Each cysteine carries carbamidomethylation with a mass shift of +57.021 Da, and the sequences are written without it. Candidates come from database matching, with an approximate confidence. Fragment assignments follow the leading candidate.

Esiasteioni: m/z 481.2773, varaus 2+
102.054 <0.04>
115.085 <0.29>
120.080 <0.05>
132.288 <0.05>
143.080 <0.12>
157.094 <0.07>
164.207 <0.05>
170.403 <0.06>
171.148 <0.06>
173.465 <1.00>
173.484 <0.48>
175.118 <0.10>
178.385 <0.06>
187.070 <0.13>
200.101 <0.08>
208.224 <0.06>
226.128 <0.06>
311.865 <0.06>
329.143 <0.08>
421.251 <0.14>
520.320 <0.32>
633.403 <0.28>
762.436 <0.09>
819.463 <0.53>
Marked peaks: y1 +R 175.12, y3 +VF 421.25, y4 +V 520.32, y5 +I 633.40, y6 +E 762.44, y7 +G 819.46, b1 +[+43.0058]-V 143.08, b2 +G 200.10, b3 +E 329.14, a1 115.09, int. GE 187.07, E immonium 102.05, F immonium 120.08
Proposed peptide: [+43.0058]-VGEIVVFR (85%)
PTMs: carbamylation on the N-terminus
Monoisotopic mass: 960.5393 Da
Matched intensity: 53%
Bond coverage: 6 of 7
Protein: signal peptidase I (ROHU_033367, A0A498LAI4)
Residues: 1209-1216
Species: Labeo rohita
Precursor neutral mass: 960.540 Da
Order not fixed by the main ion series: V6-F7

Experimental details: The sample was sourced from Labeo rohita. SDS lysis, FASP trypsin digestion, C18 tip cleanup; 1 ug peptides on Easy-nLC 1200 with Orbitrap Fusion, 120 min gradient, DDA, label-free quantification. The sample: material: intestine tissue; treatment: vehicle (PBS injection); time: 48 hours post infection. Protease used: trypsin. Instrument: Orbitrap Fusion, HCD.